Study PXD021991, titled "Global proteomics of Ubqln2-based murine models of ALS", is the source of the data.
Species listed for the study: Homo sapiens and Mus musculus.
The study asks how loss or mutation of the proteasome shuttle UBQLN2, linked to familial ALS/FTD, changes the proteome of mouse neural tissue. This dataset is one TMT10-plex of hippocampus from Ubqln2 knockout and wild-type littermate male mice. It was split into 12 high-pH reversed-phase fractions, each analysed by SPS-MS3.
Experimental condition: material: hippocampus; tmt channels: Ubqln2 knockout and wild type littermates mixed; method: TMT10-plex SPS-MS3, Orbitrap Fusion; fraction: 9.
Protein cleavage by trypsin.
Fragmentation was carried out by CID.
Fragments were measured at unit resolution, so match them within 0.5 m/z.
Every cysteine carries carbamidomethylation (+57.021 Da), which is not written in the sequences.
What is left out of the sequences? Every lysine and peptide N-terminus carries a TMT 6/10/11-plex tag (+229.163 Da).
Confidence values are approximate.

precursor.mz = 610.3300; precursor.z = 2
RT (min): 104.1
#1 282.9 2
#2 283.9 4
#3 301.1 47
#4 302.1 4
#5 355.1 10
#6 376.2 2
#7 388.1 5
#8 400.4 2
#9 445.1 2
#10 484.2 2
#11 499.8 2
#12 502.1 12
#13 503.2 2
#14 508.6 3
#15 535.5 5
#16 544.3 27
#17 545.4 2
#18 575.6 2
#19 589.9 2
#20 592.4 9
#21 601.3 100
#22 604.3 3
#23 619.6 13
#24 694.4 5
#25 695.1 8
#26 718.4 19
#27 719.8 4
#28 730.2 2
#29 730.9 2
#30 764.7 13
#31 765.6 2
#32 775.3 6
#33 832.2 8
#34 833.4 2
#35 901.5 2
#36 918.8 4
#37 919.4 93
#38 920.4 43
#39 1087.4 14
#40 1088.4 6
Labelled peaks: 301.1 [y3+ +PAN]; 388.1 [y4+ +S]; 445.1 [y5+ +G]; 502.1 [y6+ +G]; 730.2 [y8+ +EV]; 619.6 [b3+ +LFE]; 718.4 [b4+ +V]; 775.3 [b5+ +G]; 832.2 [b6+ +G]; 919.4 [b7+ +S]; 1087.4 [b9+ +PA]; 484.2 [y6-H2O+]; 503.2 [y6+ iso1]; 833.4 [b6+ iso1]; 920.4 [b7+ iso1]; 1088.4 [b9+ iso1]
Best match: LFEVGGSPAN (confidence 99%)
PTMs: only the fixed ones | Chemical formula: C52[13C]4H87N12[15N]O17 | Monoisotopic mass: 1218.6447 Da | Precursor mass error: +0.6 ppm | Backbone bonds with an ion: 7 of 9 | Specificity: one end was not made by the enzyme